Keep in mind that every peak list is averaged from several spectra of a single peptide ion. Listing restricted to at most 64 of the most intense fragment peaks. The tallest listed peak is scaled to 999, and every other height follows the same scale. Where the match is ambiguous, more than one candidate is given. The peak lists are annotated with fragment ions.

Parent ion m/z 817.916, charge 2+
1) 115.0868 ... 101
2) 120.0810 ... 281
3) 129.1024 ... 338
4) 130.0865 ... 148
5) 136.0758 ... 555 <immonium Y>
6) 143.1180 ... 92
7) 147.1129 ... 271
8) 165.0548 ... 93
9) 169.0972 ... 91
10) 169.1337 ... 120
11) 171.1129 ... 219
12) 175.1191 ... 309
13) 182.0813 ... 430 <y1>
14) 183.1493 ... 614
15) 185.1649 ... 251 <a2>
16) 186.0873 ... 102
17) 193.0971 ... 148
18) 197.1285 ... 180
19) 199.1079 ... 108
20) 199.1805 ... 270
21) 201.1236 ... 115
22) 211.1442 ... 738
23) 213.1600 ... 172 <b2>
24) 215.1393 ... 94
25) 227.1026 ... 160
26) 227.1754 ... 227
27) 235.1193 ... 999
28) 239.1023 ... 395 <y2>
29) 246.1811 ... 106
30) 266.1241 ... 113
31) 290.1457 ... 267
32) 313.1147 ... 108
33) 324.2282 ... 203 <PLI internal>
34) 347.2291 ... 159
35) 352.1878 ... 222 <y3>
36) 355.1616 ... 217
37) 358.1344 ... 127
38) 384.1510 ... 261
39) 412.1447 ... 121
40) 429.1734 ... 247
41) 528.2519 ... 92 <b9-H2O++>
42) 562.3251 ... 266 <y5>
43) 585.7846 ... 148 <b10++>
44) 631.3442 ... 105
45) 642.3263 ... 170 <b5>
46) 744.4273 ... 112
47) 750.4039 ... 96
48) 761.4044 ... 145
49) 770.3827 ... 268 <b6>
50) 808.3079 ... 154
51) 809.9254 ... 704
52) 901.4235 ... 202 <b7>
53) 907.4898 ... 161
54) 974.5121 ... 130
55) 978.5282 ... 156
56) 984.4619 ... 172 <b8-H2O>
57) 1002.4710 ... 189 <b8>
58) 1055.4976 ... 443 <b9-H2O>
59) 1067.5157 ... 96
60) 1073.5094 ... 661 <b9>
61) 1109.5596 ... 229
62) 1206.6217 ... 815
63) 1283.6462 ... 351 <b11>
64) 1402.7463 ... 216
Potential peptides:
#1 LVEYHQMTAPLIGY, 99%
Formula: C76H115N17O21S | Theoretical neutral mass: 1633.8174 Da | Explained intensity: 33% | From protein: Adenylate kinase (adk, P69441) | Protein's organism: Escherichia coli

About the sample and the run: The sample analysed here came from Escherichia coli. Fragmentation | HCD.